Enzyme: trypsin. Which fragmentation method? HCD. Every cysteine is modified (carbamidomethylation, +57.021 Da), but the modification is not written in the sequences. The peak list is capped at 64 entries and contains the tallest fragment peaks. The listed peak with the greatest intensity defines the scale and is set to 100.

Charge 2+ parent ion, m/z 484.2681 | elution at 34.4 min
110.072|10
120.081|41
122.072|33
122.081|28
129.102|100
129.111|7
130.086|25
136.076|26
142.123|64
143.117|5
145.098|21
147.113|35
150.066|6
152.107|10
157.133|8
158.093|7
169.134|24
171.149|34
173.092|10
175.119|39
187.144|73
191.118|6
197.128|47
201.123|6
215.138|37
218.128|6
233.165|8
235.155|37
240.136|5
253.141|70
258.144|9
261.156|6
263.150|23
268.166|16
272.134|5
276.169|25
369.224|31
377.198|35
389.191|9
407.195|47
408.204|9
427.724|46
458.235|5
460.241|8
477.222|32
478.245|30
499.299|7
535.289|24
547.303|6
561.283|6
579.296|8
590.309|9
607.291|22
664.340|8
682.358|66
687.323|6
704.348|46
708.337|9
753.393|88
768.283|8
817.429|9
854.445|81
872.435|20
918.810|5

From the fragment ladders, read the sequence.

For the precursor at m/z 484.2681 in charge state 2+, the neutral mass is 966.522 Da.

From the C-terminus, the y series, with water plus one proton (19.018) as its origin:
y1 147.113: +128.095 = K
y3 407.195: +260.082 = a gap, perhaps E + M
y4 535.289: +128.094 = K
y5 682.358: +147.069 = F
y6 753.393: +71.035 = A
y7 854.445: +101.052 = T
How far from the last y ion to MH+? 113.08 = L/I

These steps get as far as LTAFK<260.082>K, leaving the gaps open. L is written for L/I.

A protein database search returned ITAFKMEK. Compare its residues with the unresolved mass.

260.082 = ME (calculated 260.083)
Calculated mass 966.521 Da; observed 966.522 Da.

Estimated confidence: 99%
Annotated peaks: {"120.081": "immonium F", "129.102": "y1-H2O", "130.086": "y1-NH3", "145.098": "TA-CO internal", "147.113": "y1", "173.092": "TA internal", "187.144": "a2", "197.128": "b2-H2O", "215.138": "b2", "258.144": "y2-H2O", "268.166": "b3-H2O", "276.169": "FK internal", "377.198": "y6++", "407.195": "y3", "427.724": "y7++", "478.245": "AFKM internal", "535.289": "y4", "682.358": "y5", "753.393": "y6", "854.445": "y7"}